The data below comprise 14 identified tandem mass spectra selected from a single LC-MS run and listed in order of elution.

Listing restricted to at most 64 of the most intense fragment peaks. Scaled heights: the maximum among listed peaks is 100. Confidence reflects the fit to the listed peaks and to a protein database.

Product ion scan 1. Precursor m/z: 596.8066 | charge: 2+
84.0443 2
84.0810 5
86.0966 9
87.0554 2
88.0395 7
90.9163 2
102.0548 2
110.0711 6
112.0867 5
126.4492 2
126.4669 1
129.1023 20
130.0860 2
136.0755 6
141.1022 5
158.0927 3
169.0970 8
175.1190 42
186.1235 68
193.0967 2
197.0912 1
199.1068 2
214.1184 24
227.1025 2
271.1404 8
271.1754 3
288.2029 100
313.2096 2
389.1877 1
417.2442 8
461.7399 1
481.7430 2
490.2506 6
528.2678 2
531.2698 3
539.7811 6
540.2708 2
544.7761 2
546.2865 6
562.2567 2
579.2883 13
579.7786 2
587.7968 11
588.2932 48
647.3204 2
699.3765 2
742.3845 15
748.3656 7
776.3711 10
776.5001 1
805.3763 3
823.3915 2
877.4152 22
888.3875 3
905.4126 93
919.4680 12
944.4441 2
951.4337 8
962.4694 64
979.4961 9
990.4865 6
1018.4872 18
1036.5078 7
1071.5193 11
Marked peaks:
* 175.12 = y1
* 288.20 = y2
* 417.24 = y3
* 546.29 = y4
* 461.74 = y7^2+
* 979.50 = y8
* 490.25 = y8^2+
* 539.78 = y9^2+
* 214.12 = b2
* 271.14 = b3
* 647.32 = b6
* 776.37 = b7
* 905.41 = b8
* 1018.49 = b9
* 158.09 = y1-17
* 271.18 = y2-17
* 742.38 = y6-17
* 962.47 = y8-17
* 481.74 = y8-17^2+
* 531.27 = y9-17^2+
* 197.09 = b2-17
* 888.39 = b8-17
* 87.06 = a1
* 186.12 = a2
* 877.42 = a8
* 587.80 = parent-18^2+
* 588.29 = parent-17^2+
* 84.04 = E-18 immonium
* 86.10 = L/I immonium
* 102.05 = E immonium
* 112.09 = R-17 immonium
* 136.08 = Y immonium
Possible identities: {"NVGYGREELR": "near certain"}
PTMs: none | Explained intensity: 80% | Protein match: Uncharacterized protein (SMACR_05305, A0A8S8ZWL5) | Taxon: Sordaria macrospora | Order not fixed by the main ion series: Y4-R6

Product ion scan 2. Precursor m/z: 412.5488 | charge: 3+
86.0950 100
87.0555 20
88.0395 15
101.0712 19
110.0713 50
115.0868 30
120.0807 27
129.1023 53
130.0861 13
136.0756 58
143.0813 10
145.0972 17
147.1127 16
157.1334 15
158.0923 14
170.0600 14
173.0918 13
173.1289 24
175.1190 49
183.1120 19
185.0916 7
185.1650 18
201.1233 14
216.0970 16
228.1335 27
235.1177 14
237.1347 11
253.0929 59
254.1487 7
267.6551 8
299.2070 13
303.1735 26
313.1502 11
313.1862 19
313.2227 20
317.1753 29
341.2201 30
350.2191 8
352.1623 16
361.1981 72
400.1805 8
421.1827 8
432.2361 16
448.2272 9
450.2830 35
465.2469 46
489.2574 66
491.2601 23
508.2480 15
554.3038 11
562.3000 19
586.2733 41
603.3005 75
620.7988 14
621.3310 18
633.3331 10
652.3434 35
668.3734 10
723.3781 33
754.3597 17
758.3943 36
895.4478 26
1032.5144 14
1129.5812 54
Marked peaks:
* 175.12 = y1
* 361.20 = y2
* 432.24 = y3
* 489.26 = y4
* 603.30 = y5
* 350.22 = b3
* 465.25 = b4
* 562.30 = b5
* 633.33 = b6
* 317.18 = b6^2+
* 158.09 = y1-17
* 586.27 = y5-17
* 754.36 = y7-17
* 185.17 = a2
* 352.16 = int VHD
* 421.18 = int HDPA
* 86.10 = L/I immonium
* 87.06 = N immonium
* 88.04 = D immonium
* 110.07 = H immonium
Possible identities: {"LVHDPANGAWR": "near certain"}
PTMs: none | Explained intensity: 42% | Protein match: Uncharacterized protein (SMACR_04028, A0A8S8ZPA9) | Taxon: Sordaria macrospora | Order not fixed by the main ion series: L1-H3
Likely co-fragmented peptide: SPTNIASDFRK [z=3] - y1 147.11, b2 185.09, b4 400.18, y3 450.28, y5 652.34, y6 723.38

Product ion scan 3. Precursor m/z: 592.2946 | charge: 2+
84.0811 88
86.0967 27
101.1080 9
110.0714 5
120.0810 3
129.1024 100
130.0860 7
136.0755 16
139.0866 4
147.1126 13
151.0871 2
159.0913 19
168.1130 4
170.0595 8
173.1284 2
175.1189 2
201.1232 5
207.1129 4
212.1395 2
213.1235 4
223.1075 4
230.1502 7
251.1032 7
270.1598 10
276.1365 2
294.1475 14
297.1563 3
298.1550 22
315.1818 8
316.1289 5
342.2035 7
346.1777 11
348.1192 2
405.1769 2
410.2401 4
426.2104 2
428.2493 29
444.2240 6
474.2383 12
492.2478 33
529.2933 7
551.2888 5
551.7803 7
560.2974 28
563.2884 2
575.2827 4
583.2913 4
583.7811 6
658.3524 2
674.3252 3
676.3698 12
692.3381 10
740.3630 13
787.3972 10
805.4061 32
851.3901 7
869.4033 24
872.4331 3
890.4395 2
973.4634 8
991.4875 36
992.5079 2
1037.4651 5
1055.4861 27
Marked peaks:
* 147.11 = y1
* 294.15 = y2
* 492.25 = y4
* 740.36 = y6
* 869.40 = y7
* 1055.49 = y8
* 315.18 = b2
* 444.22 = b3
* 692.34 = b5
* 890.44 = b7
* 1037.47 = b8
* 129.10 = y1-18
* 130.09 = y1-17
* 230.15 = y2-64
* 276.14 = y2-18
* 428.25 = y4-64
* 474.24 = y4-18
* 529.29 = y5-64
* 575.28 = y5-18
* 676.37 = y6-64
* 805.41 = y7-64
* 851.39 = y7-18
* 991.49 = y8-64
* 298.16 = b2-17
* 426.21 = b3-18
* 674.33 = b5-18
* 872.43 = b7-18
* 101.11 = a1
* 560.30 = parent-64^2+
* 583.29 = parent-18^2+
* 583.78 = parent-17^2+
* 346.18 = int FTP
* 84.08 = K-17 immonium
* 120.08 = F immonium
* 159.09 = W immonium
Possible identities: {"KWEFTPTM[Oxidation]K": "near certain"}
PTMs: oxidation on M8 | Explained intensity: 79% | Protein match: V-type proton ATPase catalytic subunit A (SMACR_07533, A0A8S8ZUJ3) | Taxon: Sordaria macrospora | Order not fixed by the main ion series: F4-T5, P6-T7

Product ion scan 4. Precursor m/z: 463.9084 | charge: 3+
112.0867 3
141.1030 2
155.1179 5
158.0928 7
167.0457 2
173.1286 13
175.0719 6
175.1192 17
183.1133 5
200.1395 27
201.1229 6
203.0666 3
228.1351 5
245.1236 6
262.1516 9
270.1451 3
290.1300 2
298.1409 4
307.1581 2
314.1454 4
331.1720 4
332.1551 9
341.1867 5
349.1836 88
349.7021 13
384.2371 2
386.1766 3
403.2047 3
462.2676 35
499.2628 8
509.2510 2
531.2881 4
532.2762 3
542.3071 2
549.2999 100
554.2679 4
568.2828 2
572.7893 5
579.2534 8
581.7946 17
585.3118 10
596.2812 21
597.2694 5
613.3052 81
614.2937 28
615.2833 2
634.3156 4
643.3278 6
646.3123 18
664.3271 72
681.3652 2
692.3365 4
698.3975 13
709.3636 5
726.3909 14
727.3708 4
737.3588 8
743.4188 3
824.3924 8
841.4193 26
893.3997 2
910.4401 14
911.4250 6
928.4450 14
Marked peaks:
* 175.12 = y1
* 262.15 = y2
* 349.18 = y3
* 462.27 = y4
* 549.30 = y5
* 664.33 = y6
* 581.79 = y10^2+
* 228.14 = b2
* 384.24 = b3
* 499.26 = b4
* 613.31 = b5
* 307.16 = b5^2+
* 726.39 = b6
* 841.42 = b7
* 928.45 = b8
* 158.09 = y1-17
* 245.12 = y2-17
* 331.17 = y3-18
* 332.16 = y3-17
* 531.29 = y5-18
* 532.28 = y5-17
* 646.31 = y6-18
* 572.79 = y10-18^2+
* 596.28 = b5-17
* 709.36 = b6-17
* 824.39 = b7-17
* 910.44 = b8-18
* 911.43 = b8-17
* 200.14 = a2
* 585.31 = a5
* 698.40 = a6
* 173.13 = int SL-28
* 175.07 = int SS
* 183.11 = int SL-18
* 201.12 = int SL
* 203.07 = int DS
* 386.18 = int RDN
* 112.09 = R-17 immonium
Possible identities: {"NIRDNLDSLSSR": "near certain"}
PTMs: none | Explained intensity: 84% | Protein match: 2-oxoglutarate reductase (SMACR_04507, A0A8S8ZX46) | Taxon: Sordaria macrospora | Order not fixed by the main ion series: N1-I2

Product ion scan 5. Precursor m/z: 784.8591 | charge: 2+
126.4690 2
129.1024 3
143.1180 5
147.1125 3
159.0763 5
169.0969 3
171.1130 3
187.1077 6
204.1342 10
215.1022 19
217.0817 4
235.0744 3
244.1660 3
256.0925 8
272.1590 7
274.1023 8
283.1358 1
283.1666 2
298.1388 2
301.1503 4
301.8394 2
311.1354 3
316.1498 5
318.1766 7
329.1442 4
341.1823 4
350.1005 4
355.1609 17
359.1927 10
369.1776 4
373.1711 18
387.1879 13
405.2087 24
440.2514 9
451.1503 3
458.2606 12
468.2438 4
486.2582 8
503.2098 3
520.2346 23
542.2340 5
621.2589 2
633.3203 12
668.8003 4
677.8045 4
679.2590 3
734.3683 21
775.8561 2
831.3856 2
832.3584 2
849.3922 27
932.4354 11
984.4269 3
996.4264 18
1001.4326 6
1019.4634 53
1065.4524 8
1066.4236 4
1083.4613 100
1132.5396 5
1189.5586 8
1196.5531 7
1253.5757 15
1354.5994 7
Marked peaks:
* 147.11 = y1
* 204.13 = y2
* 318.18 = y3
* 405.21 = y4
* 520.23 = y5
* 633.32 = y6
* 734.37 = y7
* 849.39 = y8
* 996.43 = y9
* 1083.46 = y10
* 542.23 = y10^2+
* 1196.55 = y11
* 1253.58 = y12
* 1354.60 = y13
* 677.80 = y13^2+
* 215.10 = b2
* 316.15 = b3
* 373.17 = b4
* 486.26 = b5
* 129.10 = y1-18
* 301.15 = y3-17
* 503.21 = y5-17
* 831.39 = y8-18
* 832.36 = y8-17
* 932.44 = y9-64
* 1019.46 = y10-64
* 1065.45 = y10-18
* 1066.42 = y10-17
* 1132.54 = y11-64
* 668.80 = y13-18^2+
* 298.14 = b3-18
* 355.16 = b4-18
* 468.24 = b5-18
* 187.11 = a2
* 458.26 = a5
* 775.86 = parent-18^2+
* 143.12 = int GI-28
* 159.08 = int TG
* 171.11 = int GI
* 217.08 = int DT
* 235.07 = int SM[Oxidation]
* 256.09 = int DTG-18
* 272.16 = int TGI
* 274.10 = int DTG
* 350.10 = int SM[Oxidation]D
* 359.19 = int TGIS
* 387.19 = int DTGI
* 451.15 = int SM[Oxidation]DT
Possible identities: {"VDTGISM[Oxidation]DTLDSNGK": "near certain"}
PTMs: oxidation on M7 | Explained intensity: 90% | Protein match: GB1/RHD3-type G domain-containing protein (SEY1, A0A8S8ZF01) | Taxon: Sordaria macrospora | Order not fixed by the main ion series: V1-D2

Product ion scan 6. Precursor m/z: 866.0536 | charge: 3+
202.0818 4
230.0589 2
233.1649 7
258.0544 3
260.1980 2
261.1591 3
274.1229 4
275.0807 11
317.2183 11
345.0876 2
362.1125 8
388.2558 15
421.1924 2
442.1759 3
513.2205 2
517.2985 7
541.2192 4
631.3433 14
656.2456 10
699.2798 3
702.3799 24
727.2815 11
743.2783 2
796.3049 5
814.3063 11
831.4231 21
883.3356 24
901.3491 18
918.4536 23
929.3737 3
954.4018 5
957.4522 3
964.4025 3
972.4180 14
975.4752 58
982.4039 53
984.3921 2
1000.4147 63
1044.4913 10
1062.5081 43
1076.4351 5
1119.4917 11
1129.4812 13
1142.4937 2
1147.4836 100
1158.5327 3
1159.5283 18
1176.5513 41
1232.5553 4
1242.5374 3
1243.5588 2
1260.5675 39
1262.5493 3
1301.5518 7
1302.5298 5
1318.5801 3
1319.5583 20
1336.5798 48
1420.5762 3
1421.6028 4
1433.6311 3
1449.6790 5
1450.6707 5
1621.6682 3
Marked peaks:
* 260.20 = y2
* 317.22 = y3
* 388.26 = y4
* 517.30 = y5
* 631.34 = y6
* 702.38 = y7
* 831.42 = y8
* 918.45 = y9
* 975.48 = y10
* 1062.51 = y11
* 1176.55 = y12
* 1336.58 = y13
* 541.22 = b6
* 656.25 = b7
* 727.28 = b8
* 901.35 = b10
* 1000.41 = b11
* 1147.48 = b12
* 1260.57 = b13
* 1621.67 = b16
* 1044.49 = y11-18
* 1158.53 = y12-18
* 1159.53 = y12-17
* 1318.58 = y13-18
* 1319.56 = y13-17
* 796.30 = b9-18
* 883.34 = b10-18
* 442.18 = b10-18^2+
* 982.40 = b11-18
* 1129.48 = b12-18
* 513.22 = a6
* 972.42 = a11
* 1119.49 = a12
* 202.08 = int NS
* 233.16 = int FI-28
* 261.16 = int FI
* 274.12 = int IC[Carbamidomethyl]
* 275.08 = int C[Carbamidomethyl]N
* 362.11 = int C[Carbamidomethyl]NS
* 421.19 = int FIC[Carbamidomethyl]
Possible identities: {"ASGGMHDASSVFIC[Carbamidomethyl]NSGSEANEAGIK": "near certain"}
PTMs: carbamidomethylation on C14 | Explained intensity: 90% | Protein match: acetylornithine transaminase (SMACR_04149, A0A8S8ZNZ3) | Taxon: Sordaria macrospora | Order not fixed by the main ion series: A1-H6, I25-K26

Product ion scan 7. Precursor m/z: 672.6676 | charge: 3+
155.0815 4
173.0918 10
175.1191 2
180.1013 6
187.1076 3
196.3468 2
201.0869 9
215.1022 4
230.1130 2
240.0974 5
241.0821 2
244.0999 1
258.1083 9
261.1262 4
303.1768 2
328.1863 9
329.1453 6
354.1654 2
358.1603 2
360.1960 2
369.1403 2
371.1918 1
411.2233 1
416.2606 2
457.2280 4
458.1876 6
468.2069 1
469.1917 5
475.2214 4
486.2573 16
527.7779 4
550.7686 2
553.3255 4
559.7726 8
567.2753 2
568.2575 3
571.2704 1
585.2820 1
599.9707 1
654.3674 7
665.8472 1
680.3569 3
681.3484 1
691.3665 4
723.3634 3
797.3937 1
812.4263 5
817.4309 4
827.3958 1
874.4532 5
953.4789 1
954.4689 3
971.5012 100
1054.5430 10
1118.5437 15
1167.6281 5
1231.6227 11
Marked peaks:
* 175.12 = y1
* 303.18 = y2
* 416.26 = y3
* 553.33 = y4
* 654.37 = y5
* 817.43 = y6
* 874.45 = y7
* 971.50 = y8
* 486.26 = y8^2+
* 1118.54 = y9
* 559.77 = y9^2+
* 1231.62 = y10
* 665.85 = y11^2+
* 723.36 = y12^2+
* 201.09 = b2
* 329.15 = b3
* 458.19 = b4
* 571.27 = b5
* 954.47 = y8-17
* 1054.54 = y9-64
* 527.78 = y9-64^2+
* 550.77 = y9-18^2+
* 1167.63 = y10-64
* 691.37 = y12-64^2+
* 173.09 = a2
* 155.08 = int PG
* 187.11 = int DV-28
* 215.10 = int DV
* 230.11 = int EQ-28
* 240.10 = int EQ-18
* 258.11 = int EQ
* 261.13 = int IM[Oxidation]
* 328.19 = int IDV
* 358.16 = int EID
* 360.20 = int VIM[Oxidation]
* 371.19 = int QEI
* 457.23 = int EIDV
* 475.22 = int DVIM[Oxidation]
Possible identities: {"AEQEIDVIM[Oxidation]PGYTHLQR": "near certain"}
PTMs: oxidation on M9 | Explained intensity: 88% | Protein match: argininosuccinate lyase (SMACR_03590, A0A8S9A7M6) | Taxon: Sordaria macrospora | Order not fixed by the main ion series: A1-E2

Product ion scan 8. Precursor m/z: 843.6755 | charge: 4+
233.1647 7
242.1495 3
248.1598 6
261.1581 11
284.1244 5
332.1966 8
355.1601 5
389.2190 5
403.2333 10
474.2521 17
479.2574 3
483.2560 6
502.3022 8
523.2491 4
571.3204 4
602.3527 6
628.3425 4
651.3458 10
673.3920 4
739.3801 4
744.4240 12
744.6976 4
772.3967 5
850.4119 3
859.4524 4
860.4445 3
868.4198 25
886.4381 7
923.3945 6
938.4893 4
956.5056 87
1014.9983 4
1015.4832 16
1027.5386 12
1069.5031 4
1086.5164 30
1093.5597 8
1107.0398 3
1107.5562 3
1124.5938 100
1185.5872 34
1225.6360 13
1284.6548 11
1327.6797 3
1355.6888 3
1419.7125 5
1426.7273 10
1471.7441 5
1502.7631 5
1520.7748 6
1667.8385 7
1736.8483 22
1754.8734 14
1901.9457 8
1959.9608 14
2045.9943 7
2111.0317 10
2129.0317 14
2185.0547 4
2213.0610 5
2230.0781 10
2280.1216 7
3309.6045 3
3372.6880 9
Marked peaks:
* 248.16 = y2
* 474.25 = y4
* 602.35 = y5
* 673.39 = y6
* 744.42 = y7
* 859.45 = y8
* 956.51 = y9
* 1027.54 = y10
* 1124.59 = y11
* 1225.64 = y12
* 2111.03 = y21
* 739.38 = b7
* 868.42 = b8
* 1093.56 = b10
* 1419.71 = b14
* 1520.77 = b15
* 1667.84 = b16
* 1754.87 = b17
* 1901.95 = b18
* 2045.99 = b20
* 938.49 = y9-18
* 1107.56 = y11-17
* 850.41 = b8-18
* 1502.76 = b15-18
* 1736.85 = b17-18
* 1015.00 = b20-17^2+
* 2129.03 = b21-18
* 2230.08 = b22-18
* 284.12 = int APD
* 355.16 = int APDA
* 483.26 = int PDAAK
* 523.25 = int PAPDAA
Possible identities: {"KFAFGSTEPKPAASTFSFGSTTPAPDAAKPETK": "near certain"}
PTMs: none | Explained intensity: 63% | Protein match: RanBD1 domain-containing protein (SMACR_06564, A0A8S8ZUH4) | Taxon: Sordaria macrospora | Order not fixed by the main ion series: K1-T7, P9-K10, P11-A12, A13-S14, G19-S20, P30-E31, T32-K33
Likely co-fragmented peptide: FIAAVVAENGSGPNVNK [z=2] - b2 261.16, b3 332.20, b4 403.23, b5 502.30, y5 571.32, y6 628.34, y8 772.40, y9 886.44, y10 1015.48, y11 1086.52, y12 1185.59, y13 1284.65, y14 1355.69, b15 1426.73

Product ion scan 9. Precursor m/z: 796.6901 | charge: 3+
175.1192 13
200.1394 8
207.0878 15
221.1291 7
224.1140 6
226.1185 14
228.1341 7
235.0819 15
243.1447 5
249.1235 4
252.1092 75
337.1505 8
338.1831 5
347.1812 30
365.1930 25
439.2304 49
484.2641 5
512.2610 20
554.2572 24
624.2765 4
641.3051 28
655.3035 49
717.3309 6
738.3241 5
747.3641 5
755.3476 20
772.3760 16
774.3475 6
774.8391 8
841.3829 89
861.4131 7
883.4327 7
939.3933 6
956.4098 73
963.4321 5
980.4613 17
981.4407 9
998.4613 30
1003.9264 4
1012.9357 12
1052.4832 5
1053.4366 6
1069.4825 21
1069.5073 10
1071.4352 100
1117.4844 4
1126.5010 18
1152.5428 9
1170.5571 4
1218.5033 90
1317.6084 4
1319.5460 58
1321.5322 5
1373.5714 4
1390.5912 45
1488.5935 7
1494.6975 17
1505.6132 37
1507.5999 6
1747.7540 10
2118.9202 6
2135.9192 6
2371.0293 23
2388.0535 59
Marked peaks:
* 175.12 = y1
* 338.18 = y2
* 439.23 = y3
* 554.26 = y4
* 655.30 = y5
* 841.38 = y6
* 956.41 = y7
* 1071.44 = y8
* 1218.50 = y9
* 1319.55 = y10
* 1390.59 = y11
* 1505.61 = y12
* 1747.75 = y14
* 252.11 = b2
* 365.19 = b3
* 512.26 = b4
* 641.31 = b5
* 755.35 = b6
* 883.43 = b7
* 998.46 = b8
* 1069.51 = b9
* 1170.56 = b10
* 1317.61 = b11
* 774.35 = b13^2+
* 939.39 = y7-17
* 1053.44 = y8-18
* 1373.57 = y11-17
* 1488.59 = y12-17
* 1003.93 = y16-17^2+
* 2118.92 = y17-18
* 1117.48 = y18-17^2+
* 235.08 = b2-17
* 347.18 = b3-18
* 624.28 = b5-17
* 738.32 = b6-17
* 980.46 = b8-18
* 981.44 = b8-17
* 1052.48 = b9-17
* 1152.54 = b10-18
* 224.11 = a2
* 484.26 = a4
* 2388.05 = parent
* 200.14 = int NL-28
* 221.13 = int TF-28
* 228.13 = int NL
* 243.14 = int NK
* 249.12 = int TF
Possible identities: {"HNLFENKDATFDDWTDTYR": "near certain"}
PTMs: none | Explained intensity: 85% | Protein match: Uncharacterized protein (SMACR_06851, A0A8S8ZPC3) | Taxon: Sordaria macrospora | Order not fixed by the main ion series: H1-N2

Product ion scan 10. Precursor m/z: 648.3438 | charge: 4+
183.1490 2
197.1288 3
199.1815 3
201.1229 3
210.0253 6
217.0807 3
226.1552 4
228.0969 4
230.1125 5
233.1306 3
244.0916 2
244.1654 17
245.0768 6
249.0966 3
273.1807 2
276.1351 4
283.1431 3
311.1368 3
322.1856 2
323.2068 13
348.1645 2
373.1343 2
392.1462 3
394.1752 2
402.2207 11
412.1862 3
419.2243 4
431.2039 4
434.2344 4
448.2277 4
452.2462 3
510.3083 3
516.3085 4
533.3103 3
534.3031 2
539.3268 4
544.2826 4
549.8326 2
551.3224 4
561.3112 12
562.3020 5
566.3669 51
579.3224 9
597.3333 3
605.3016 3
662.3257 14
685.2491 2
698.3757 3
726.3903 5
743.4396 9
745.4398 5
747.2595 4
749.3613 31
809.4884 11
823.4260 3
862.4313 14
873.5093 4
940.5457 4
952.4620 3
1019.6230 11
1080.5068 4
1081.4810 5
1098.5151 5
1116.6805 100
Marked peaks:
* 244.17 = y2
* 566.37 = y5
* 809.49 = y8
* 1019.62 = y10
* 510.31 = y10^2+
* 1116.68 = y11
* 579.32 = b5
* 726.39 = b6
* 1098.52 = b9
* 226.16 = y2-18
* 549.83 = y11-18^2+
* 249.10 = b2-17
* 348.16 = b3-17
* 448.23 = b4-18
* 561.31 = b5-18
* 562.30 = b5-17
* 952.46 = b8-17
* 1080.51 = b9-18
* 1081.48 = b9-17
* 197.13 = int VP
* 201.12 = int VT
* 217.08 = int DE-28
* 230.11 = int TQ
* 244.09 = int QD
* 245.08 = int DE
* 276.14 = int FQ
* 323.21 = int PPK
* 373.13 = int QDE
* 392.15 = int DEF
* 452.25 = int PPIGS
Possible identities: {"QHVTIFQDEFTQPPIGSVPPKPK": "very likely"}
PTMs: none | Explained intensity: 63% | Protein match: Uncharacterized protein (SMACR_01642, A0A8S9A276) | Taxon: Sordaria macrospora | Order not fixed by the main ion series: Q1-I5, Q7-E9, F10-Q12, P14-I15, G16-V18, P19-K21, P22-K23

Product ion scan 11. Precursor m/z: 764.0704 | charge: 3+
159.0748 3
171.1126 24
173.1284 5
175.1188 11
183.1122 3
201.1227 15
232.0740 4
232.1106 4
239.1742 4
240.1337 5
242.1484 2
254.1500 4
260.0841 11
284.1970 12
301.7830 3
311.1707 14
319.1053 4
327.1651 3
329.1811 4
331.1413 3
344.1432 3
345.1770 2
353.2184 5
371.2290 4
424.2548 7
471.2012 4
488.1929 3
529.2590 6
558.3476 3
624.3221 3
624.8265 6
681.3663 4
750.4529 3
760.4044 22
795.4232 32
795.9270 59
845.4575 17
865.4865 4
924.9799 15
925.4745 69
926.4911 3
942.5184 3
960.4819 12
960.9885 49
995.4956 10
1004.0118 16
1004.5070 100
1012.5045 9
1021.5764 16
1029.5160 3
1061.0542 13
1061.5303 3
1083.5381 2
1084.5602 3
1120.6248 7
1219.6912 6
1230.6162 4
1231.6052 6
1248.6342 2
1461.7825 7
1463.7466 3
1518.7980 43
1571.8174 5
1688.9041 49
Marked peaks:
* 175.12 = y1
* 558.35 = y4
* 845.46 = y7
* 942.52 = y8
* 624.32 = y11^2+
* 1461.78 = y13
* 1518.80 = y14
* 795.42 = y15^2+
* 1688.90 = y16
* 924.98 = y17^2+
* 960.48 = y18^2+
* 1004.01 = y19^2+
* 171.11 = b2
* 284.20 = b3
* 371.23 = b4
* 1230.62 = y11-17
* 1571.82 = y15-18
* 995.50 = y19-17^2+
* 353.22 = b4-18
* 424.25 = b5-18
* 159.07 = int SA
* 173.13 = int LS-28
* 183.11 = int LS-18
* 201.12 = int LS
* 232.07 = int AC[Carbamidomethyl]
* 319.11 = int SAC[Carbamidomethyl]
* 329.18 = int VAGT
* 331.14 = int AC[Carbamidomethyl]V
* 795.93 = y15^2+ M+1
Possible identities: {"GLLSAC[Carbamidomethyl]VAGTIFASPSAEQVRR": "near certain"}
PTMs: carbamidomethylation on C6 | Explained intensity: 49% | Protein match: Dihydroxyacetone kinase (SMACR_02626, A0A8S9A4M4) | Taxon: Sordaria macrospora | Order not fixed by the main ion series: G1-L2, T10-I11, F12-S14, S16-E18, Q19-R21

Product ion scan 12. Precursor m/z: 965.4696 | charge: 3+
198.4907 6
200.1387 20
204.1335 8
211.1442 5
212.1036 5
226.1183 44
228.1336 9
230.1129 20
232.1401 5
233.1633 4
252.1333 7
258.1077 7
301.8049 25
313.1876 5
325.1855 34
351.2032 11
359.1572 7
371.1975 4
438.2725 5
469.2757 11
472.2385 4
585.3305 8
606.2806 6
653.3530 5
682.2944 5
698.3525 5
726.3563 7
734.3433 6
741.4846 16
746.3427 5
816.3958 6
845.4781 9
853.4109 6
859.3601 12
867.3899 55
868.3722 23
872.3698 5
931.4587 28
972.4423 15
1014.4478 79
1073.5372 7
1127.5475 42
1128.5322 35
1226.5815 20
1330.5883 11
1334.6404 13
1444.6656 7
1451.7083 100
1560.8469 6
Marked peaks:
* 204.13 = y2
* 351.20 = y3
* 682.29 = y6
* 867.39 = y8
* 1014.45 = y9
* 1226.58 = y11
* 1451.71 = y13
* 726.36 = y13^2+
* 859.36 = b7
* 972.44 = b8
* 1330.59 = b11
* 200.14 = int QV-28
* 211.14 = int LP
* 212.10 = int TQ-18
* 226.12 = int PQ
* 228.13 = int QV
* 230.11 = int TQ
* 258.11 = int QE
* 325.19 = int PQV
* 472.24 = int ITQE
Possible identities: {"GYKMDTYITQELPQVLFGQDSEFGK": "very likely"}
PTMs: none | Explained intensity: 60% | Protein match: S-formylglutathione hydrolase (SMACR_02251, A0A8S8ZJR2) | Taxon: Sordaria macrospora | Order not fixed by the main ion series: G1-Y7, T9-E11, P13-Q14, V15-L16, G18-Q19, D20-E22, G24-K25

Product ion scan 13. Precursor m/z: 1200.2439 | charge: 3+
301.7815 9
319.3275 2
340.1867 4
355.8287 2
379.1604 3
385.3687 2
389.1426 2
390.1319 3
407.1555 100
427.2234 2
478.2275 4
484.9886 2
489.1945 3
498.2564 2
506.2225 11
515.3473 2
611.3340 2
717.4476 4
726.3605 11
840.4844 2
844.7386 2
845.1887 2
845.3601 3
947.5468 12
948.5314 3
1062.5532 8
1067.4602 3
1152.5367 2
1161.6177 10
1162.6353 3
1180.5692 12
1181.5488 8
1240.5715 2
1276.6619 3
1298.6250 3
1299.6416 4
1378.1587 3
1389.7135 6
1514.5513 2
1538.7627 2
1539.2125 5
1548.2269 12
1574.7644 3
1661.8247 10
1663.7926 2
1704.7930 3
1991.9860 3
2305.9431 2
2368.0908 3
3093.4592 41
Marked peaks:
* 717.45 = y6
* 947.55 = y8
* 1062.55 = y9
* 1161.62 = y10
* 1276.66 = y11
* 1991.99 = y18
* 1298.63 = y23^2+
* 3093.46 = y28
* 407.16 = b3
* 506.22 = b4
* 1538.76 = y28-17^2+
* 389.14 = b3-18
* 390.13 = b3-17
* 489.19 = b4-17
* 1704.79 = b15-17
* 379.16 = a3
* 478.23 = a4
* 340.19 = int PEI
* 498.26 = int PEISA
* 611.33 = int PEISAL
Possible identities: {"DQYVPEISALDFTQNSESGQLDVDTETKDLLK": "very likely"}
PTMs: none | Explained intensity: 64% | Protein match: 40S ribosomal protein S17 (SMACR_07374, A0A8S8ZJZ2) | Taxon: Sordaria macrospora | Order not fixed by the main ion series: D1-Y3, P5-A9, L10-Q14, N15-L21, T25-E26, T27-K32

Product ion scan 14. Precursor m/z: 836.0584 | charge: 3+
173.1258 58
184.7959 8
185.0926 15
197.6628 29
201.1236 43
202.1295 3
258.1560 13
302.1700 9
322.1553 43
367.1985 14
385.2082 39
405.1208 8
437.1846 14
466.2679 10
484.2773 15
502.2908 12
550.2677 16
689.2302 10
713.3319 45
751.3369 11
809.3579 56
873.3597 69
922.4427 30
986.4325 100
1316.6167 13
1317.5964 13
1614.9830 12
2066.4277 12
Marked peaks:
* 322.16 = y2
* 437.18 = y3
* 550.27 = y4
* 713.33 = y5
* 873.36 = y6
* 986.43 = y7
* 201.12 = b2
* 302.17 = b3
* 502.29 = b5
* 258.16 = y2-64
* 809.36 = y6-64
* 922.44 = y7-64
* 385.21 = b4-18
* 484.28 = b5-18
* 173.13 = a2
* 202.13 = b2 M+1
Possible identities: {"SITTVIDSDC[Carbamidomethyl]VDTILC[Carbamidomethyl]YLDM[Oxidation]R": "very likely"}
PTMs: carbamidomethylation on C10, carbamidomethylation on C16 and oxidation on M20 | Explained intensity: 78% | Protein match: UNC-45/Cro1/She4 central domain-containing protein (SMACR_08804, A0A8S8ZGG1) | Taxon: Sordaria macrospora | Order not fixed by the main ion series: S1-I2, T4-V5, I6-I14, M20-R21

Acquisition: Organism(s): Sordaria macrospora. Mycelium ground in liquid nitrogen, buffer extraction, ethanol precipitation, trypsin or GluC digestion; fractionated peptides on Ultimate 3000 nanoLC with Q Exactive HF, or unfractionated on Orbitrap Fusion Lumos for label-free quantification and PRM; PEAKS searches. Conditions of this sample: strain: R19027 (wild type); genotype: wild type; genome: PRJNA391581; material: mycelium; time: 7 days; medium: BMM liquid medium; method: trypsin digestion, pH 8. The enzyme used for digestion was trypsin.